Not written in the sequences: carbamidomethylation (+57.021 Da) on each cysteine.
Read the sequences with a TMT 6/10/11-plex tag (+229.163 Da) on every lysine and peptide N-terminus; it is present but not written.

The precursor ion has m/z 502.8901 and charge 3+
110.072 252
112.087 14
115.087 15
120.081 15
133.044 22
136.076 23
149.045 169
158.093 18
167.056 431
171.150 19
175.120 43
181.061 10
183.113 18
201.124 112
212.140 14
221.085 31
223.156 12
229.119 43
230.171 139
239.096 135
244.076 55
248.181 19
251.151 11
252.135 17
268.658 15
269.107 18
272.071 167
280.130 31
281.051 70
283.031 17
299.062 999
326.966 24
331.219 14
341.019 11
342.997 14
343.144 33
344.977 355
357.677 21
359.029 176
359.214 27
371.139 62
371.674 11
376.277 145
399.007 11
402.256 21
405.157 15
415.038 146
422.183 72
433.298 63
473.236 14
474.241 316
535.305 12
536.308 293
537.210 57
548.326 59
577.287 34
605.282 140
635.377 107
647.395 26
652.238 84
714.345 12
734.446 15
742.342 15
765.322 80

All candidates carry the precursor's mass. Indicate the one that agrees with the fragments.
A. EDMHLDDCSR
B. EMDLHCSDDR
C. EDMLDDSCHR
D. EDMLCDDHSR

Candidate A. Compare the matched b and y ions: 11 for A, 4 for B, 5 for C and 4 for D.

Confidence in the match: high
Interpreted peaks: 110.072 imm. H; 112.087 imm. R-NH3; 133.044 imm. C(cam); 158.093 y1-NH3; 175.120 y1; 230.171 whole tag; 269.107 y4++; 331.219 a1; 359.214 b1; 371.674 b4++; 405.157 y3-NH3; 422.183 y3; 474.241 b2; 537.210 y4; 577.287 a3; 605.282 b3; 652.238 y5; 714.345 a4; 742.342 b4; 765.322 y6